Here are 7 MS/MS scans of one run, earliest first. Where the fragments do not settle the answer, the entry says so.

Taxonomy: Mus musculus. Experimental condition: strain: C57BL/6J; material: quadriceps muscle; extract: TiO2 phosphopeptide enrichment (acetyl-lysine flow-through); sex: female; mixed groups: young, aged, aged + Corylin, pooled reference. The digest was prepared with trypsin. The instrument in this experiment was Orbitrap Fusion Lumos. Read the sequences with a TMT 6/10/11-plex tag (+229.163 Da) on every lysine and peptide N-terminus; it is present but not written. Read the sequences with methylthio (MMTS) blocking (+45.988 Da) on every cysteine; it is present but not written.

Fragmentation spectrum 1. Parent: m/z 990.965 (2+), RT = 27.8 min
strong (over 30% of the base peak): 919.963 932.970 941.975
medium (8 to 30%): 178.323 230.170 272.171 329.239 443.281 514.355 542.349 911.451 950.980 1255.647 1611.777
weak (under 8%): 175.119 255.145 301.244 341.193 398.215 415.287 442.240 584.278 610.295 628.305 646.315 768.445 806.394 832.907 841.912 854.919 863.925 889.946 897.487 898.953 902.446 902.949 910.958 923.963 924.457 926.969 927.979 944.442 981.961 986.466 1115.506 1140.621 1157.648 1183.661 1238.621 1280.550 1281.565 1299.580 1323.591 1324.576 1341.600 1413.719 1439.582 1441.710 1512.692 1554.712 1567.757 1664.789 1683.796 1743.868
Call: VNVPEESRN(+0.98)GET(+79.97)SPR
Assignment confidence: very likely
Ions assigned: y1 = 175.119; whole tag = 230.170; y2-NH3 = 255.145; y2 = 272.171; a1 = 301.244; b1 = 329.239; y3-H2O = 341.193; a2 = 415.287; y4-H3PO4 = 442.240; b2 = 443.281; a3 = 514.355; b3 = 542.349; y6-H3PO4 = 628.305; b5 = 768.445; b13-H3PO4++ = 806.394; b14-H3PO4++ = 854.919; b6 = 897.487; p-H3PO4++ = 941.975; p-H2O++ = 981.961; y9-H3PO4 = 986.466; y10-H3PO4 = 1115.506; b8 = 1140.621; b9-NH3 = 1238.621; b9 = 1255.647; y12-H3PO4 = 1341.600; a11 = 1413.719; y12 = 1439.582; b11 = 1441.710; y14-H3PO4 = 1554.712; b13-H3PO4 = 1611.777

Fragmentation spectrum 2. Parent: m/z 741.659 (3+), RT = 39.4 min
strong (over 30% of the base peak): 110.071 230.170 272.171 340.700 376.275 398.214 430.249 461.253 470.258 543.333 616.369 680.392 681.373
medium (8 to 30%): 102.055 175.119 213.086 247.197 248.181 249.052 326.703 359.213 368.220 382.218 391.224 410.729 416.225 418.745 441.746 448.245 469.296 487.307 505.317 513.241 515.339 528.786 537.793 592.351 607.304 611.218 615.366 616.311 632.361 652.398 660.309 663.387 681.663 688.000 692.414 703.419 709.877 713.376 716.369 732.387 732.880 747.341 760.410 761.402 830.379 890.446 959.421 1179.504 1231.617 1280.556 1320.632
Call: EALHTTGYEM(+15.99)S(+79.97)FN(+0.98)GSPR
Assignment confidence: very likely
Ions assigned: imm(E) = 102.055; imm(H) = 110.071; y1 = 175.119; whole tag = 230.170; y2 = 272.171; b4++ = 340.700; b1 = 359.213; b5-H2O++ = 382.218; b5++ = 391.224; y4-H2O = 398.214; y4 = 416.225; b2 = 430.249; b6++ = 441.746; b7-H2O++ = 461.253; b7++ = 470.258; y5-H2O = 513.241; a3 = 515.339; b3 = 543.333; b9-H2O++ = 607.304; b9++ = 616.311; a4 = 652.398; y6-H2O = 660.309; b4 = 680.392; y7-H3PO4 = 747.341; b9 = 1231.617

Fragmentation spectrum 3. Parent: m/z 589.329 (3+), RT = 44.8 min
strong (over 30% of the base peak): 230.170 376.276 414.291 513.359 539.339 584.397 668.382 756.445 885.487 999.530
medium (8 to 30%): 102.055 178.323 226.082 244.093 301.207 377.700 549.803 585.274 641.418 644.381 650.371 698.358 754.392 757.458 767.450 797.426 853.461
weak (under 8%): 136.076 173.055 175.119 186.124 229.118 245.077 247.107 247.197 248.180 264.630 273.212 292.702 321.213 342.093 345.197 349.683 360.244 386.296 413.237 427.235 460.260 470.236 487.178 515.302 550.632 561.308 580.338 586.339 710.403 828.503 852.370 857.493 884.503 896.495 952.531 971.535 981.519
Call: AIVAGDQ(+0.98)NVEYK
Assignment confidence: likely
Other candidates: AIVAGDQN(+0.98)VEYK (long shot)
The doubt is over which residue is modified.
Ions assigned for the first candidate: imm(E) = 102.055; imm(Y) = 136.076; internal GD = 173.055; internal VE = 229.118; whole tag = 230.170; internal Q(+0.98)N = 244.093; internal DQ(+0.98) = 245.077; a1 = 273.212; b1 = 301.207; y1 = 376.276; a2 = 386.296; b2 = 414.291; b3 = 513.359; y2 = 539.339; b4 = 584.397; b5 = 641.418; y3-H2O = 650.371; y3 = 668.382; b6 = 756.445; y4 = 767.450; a7 = 857.493; b7 = 885.487; a8 = 971.535; b8-H2O = 981.519; b8 = 999.530

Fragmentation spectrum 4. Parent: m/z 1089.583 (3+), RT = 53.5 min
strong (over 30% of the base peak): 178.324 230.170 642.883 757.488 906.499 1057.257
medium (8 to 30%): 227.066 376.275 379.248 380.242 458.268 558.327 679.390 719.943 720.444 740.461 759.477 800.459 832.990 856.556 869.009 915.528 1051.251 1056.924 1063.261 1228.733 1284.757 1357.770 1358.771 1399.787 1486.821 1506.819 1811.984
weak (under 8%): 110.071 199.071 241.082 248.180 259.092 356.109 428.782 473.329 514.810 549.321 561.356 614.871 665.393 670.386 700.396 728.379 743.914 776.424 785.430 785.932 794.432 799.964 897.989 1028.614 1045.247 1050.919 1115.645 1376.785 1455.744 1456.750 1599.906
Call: GKDSSIS(+79.97)LEPDLSN(+0.98)GGSNIVPQRK
Assignment confidence: very likely
Ions assigned: whole tag = 230.170; y1 = 376.275; y4++ = 379.248; b3++ = 380.242; y5++ = 428.782; b5-H2O++ = 458.268; b6-H2O++ = 514.810; b7-H3PO4++ = 558.327; b8-H3PO4++ = 614.871; y10++ = 642.883; b9-H3PO4++ = 679.390; y11++ = 700.396; b9++ = 728.379; y4-NH3 = 740.461; y12++ = 743.914; y4 = 757.488; b3 = 759.477; b11-H3PO4++ = 785.430; b11-H3PO4++ M+1 = 785.932; y13++ = 800.459; y5 = 856.556; y15-NH3++ = 897.989; y15++ = 906.499; b5-H2O = 915.528; b6-H2O = 1028.614; p-H3PO4+++ = 1056.924; b7-H3PO4 = 1115.645; b8-H3PO4 = 1228.733; y10 = 1284.757; b9-H3PO4 = 1357.770; b9-H3PO4 M+1 = 1358.771; y11 = 1399.787; b9 = 1455.744; b9 M+1 = 1456.750; y12 = 1486.821; y13 = 1599.906; y15 = 1811.984

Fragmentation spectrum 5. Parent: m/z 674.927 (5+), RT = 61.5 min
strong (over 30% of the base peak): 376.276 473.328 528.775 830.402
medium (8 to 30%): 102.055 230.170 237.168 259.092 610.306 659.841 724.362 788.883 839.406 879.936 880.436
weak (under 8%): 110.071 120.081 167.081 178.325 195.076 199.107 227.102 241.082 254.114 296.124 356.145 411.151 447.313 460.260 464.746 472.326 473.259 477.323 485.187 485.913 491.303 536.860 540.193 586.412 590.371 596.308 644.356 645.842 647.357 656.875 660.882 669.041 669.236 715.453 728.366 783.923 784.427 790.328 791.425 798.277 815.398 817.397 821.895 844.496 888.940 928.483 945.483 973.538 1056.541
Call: QASQFHQYVQ(+0.98)ET(+79.97)VIDSPEEEELPK
Assignment confidence: very likely
Ions assigned: imm(E) = 102.055; imm(H) = 110.071; imm(F) = 120.081; internal PE-CO = 199.107; internal PE = 227.102; whole tag = 230.170; y2++ = 237.168; internal Q(+0.98)E-H2O = 241.082; internal Q(+0.98)E = 259.092; internal PEE = 356.145; y1 = 376.276; b6++ = 464.746; y2 = 473.328; internal PEEE = 485.187; b7++ = 528.775; y3 = 586.412; b8++ = 610.306; b4 = 644.356; b9++ = 659.841; y4 = 715.453; b10++ = 724.362; b11++ = 788.883; b5 = 791.425; b12-H3PO4++ = 830.402; y5 = 844.496; b13-H3PO4++ = 879.936; b13-H3PO4++ M+1 = 880.436; b6 = 928.483; y6 = 973.538; b7 = 1056.541

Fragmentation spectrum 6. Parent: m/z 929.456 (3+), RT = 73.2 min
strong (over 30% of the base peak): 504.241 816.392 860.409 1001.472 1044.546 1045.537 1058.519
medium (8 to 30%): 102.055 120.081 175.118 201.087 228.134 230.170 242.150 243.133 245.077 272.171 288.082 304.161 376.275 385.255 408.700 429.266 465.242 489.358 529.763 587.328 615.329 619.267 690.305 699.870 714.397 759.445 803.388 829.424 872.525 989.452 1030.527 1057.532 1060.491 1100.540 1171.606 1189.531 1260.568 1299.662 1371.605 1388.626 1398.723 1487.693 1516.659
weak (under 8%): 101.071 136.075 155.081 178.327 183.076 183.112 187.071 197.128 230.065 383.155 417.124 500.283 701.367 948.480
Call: AGAGEVN(+0.98)GDVGDEDLLPGYLNDIPR
Assignment confidence: near certain
Ions assigned: imm(E) = 102.055; imm(Y) = 136.075; y1 = 175.118; whole tag = 230.170; y2 = 272.171; internal N(+0.98)GD = 288.082; y3 = 385.255; internal GDED = 417.124; b3 = 429.266; y8-H2O++ = 465.242; y4 = 500.283; b5 = 615.329; b6 = 714.397; b7 = 829.424; b9 = 1001.472; y9 = 1044.546; b10 = 1100.540; b14 = 1516.659

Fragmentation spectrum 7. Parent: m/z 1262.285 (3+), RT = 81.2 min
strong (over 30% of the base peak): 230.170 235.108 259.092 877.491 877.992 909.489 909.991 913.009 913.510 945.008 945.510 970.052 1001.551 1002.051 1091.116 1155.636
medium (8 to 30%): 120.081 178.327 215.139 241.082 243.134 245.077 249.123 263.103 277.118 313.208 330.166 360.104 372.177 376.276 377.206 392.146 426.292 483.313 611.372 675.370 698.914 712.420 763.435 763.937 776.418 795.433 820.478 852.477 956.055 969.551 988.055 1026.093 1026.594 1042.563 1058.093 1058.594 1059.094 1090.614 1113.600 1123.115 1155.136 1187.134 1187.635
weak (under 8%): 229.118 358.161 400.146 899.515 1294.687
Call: M(+15.99)LGQTPTKEELDAIIEEVDEDGSGTIDFEE
Assignment confidence: very likely
Ions assigned: imm(F) = 120.081; whole tag = 230.170; y2-H2O = 259.092; b1 = 377.206; b2-CH4SO = 426.292; b3-CH4SO = 483.313; b4-CH4SO = 611.372; b4 = 675.370; b5-CH4SO = 712.420; b5 = 776.418; b10++ = 795.433; b12++ = 909.489; b12++ M+1 = 909.991; b13++ = 945.008; b13++ M+1 = 945.510; b14++ = 1001.551; b14++ M+1 = 1002.051; b15++ = 1058.093; b15++ M+1 = 1058.594; b15++ M+2 = 1059.094; b16-H2O++ = 1113.600; b17++ = 1187.134; b17++ M+1 = 1187.635